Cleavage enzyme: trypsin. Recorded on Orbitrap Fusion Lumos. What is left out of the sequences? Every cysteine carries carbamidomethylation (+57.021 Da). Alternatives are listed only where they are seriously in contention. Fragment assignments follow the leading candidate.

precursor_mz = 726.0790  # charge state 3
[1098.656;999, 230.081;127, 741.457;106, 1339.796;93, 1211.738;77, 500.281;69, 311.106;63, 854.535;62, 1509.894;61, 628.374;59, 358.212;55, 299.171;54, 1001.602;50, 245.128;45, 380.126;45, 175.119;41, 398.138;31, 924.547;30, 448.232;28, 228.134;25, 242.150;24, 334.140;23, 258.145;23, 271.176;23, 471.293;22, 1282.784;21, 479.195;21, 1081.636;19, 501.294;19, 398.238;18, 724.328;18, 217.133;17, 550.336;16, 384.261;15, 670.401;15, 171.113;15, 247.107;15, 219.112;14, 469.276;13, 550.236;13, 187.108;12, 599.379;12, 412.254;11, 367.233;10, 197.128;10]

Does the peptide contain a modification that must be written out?
Yes, this peptide carries oxidation on M2.

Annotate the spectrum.
internal-VA = 171.113, y1 = 175.119, internal-SV = 187.108, internal-PF-CO = 217.133, internal-AVG = 228.134, internal-LGA = 242.150, internal-PF = 245.128, b2-CH4SO = 247.107, internal-SVA = 258.145, internal-GLGA = 299.171, b2 = 311.106, b3-CH4SO = 334.140, internal-IPF = 358.212, b3-H2O = 380.126, b3 = 398.138, internal-IPFI = 471.293, b4-H2O = 479.195, y4 = 500.281, b5-H2O = 550.236, y5 = 628.374, y12^2 = 670.401, b7 = 724.328, y6 = 741.457, y7 = 854.535, y18-H2O^2 = 924.547, y8 = 1001.602, y9-NH3 = 1081.636, y9 = 1098.656, y10 = 1211.738, y11 = 1282.784, y12 = 1339.796, y14 = 1509.894

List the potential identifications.
* YM[+15.9949]SVAVGLGAIPFIIKPIDR - very high

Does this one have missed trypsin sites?
It has none.